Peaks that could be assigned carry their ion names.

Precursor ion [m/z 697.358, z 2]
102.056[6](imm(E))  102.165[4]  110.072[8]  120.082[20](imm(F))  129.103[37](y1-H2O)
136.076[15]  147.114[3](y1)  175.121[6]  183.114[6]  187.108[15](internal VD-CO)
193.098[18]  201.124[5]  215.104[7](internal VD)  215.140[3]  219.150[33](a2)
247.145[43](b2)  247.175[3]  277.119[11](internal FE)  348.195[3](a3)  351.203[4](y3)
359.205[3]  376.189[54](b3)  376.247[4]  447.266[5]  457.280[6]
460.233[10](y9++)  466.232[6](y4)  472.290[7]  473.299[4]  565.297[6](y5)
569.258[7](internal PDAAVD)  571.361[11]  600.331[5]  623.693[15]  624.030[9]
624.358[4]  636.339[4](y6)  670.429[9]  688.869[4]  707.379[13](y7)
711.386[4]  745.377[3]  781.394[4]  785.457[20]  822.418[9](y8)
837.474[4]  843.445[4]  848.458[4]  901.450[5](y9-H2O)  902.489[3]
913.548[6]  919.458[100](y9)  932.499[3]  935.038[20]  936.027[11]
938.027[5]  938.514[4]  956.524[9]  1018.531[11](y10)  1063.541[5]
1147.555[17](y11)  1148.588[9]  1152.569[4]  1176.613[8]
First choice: VFEVPDAAVDGFK
P(correct): 99%
Also possible: n/a
PTMs: none; Elemental formula: C65H96N14O20; Matched intensity: 60%; Cleavages seen: 10 of 12; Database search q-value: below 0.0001; Protein: glycerol-3-phosphate dehydrogenase (DEACI_1301, A0A8S0W2E3); Residues: 137-149; Measured neutral mass: 1392.701 Da; Stretches of unproven order: V1-F2, G11-F12

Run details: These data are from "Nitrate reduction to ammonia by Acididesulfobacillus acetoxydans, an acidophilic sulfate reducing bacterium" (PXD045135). This one is from Acididesulfobacillus acetoxydans. Sample details: strain: DSM 29876; material: cells; medium: anoxic basal medium with glycerol and yeast extract; time: mid-exponential phase; treatment: nitrate as electron acceptor (20 mM nitrate). Proteins were proteolysed with trypsin. Instrument = Orbitrap Exploris 480; fragmentation = HCD.